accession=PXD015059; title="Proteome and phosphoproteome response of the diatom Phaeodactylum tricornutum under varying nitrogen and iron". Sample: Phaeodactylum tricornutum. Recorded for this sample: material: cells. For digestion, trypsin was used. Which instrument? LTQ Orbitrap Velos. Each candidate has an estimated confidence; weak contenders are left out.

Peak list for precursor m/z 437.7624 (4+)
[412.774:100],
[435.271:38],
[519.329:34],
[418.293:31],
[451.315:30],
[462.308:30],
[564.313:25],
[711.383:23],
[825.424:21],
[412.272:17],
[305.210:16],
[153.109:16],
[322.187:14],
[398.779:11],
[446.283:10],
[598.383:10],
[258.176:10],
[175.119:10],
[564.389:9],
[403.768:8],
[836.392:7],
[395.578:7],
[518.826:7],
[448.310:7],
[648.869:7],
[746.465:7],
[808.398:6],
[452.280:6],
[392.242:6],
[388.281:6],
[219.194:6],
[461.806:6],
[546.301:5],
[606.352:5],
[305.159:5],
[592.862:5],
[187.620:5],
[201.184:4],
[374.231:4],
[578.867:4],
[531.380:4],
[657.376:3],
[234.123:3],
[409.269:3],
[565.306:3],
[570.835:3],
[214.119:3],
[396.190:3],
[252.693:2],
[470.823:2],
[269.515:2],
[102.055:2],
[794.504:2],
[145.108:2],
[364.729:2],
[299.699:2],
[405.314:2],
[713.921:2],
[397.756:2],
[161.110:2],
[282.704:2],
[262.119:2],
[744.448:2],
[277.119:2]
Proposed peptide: (+304.21)-SK(+304.21)VNFEIFR
Estimated probability: 0.99
Modifications: an iTRAQ 8-plex tag on the N-terminus and an iTRAQ 8-plex tag on K2; Molecular formula: C67[13C]14H130N20[15N]2O20; Protein: Iron starvation induced protein (ISIP2A, B7FYL2); Measured neutral mass: 1747.020 Da; Order taken from the database: none
Assigned peaks:
412.774 → b2 2+
435.271 → y3
519.329 → b4 2+
462.308 → b3 2+
564.313 → y4
711.383 → y5
825.424 → y6
305.210 → whole tag
322.187 → y2
175.119 → y1
403.768 → b2-H2O 2+
648.869 → b6-NH3 2+
808.398 → y6-NH3
392.242 → b1
546.301 → y4-H2O
305.159 → y2-NH3
592.862 → b5 2+
657.376 → b6 2+
234.123 → int NF-CO
214.119 → int VN
102.055 → imm(E)
713.921 → b7 2+
262.119 → int NF
277.119 → int FE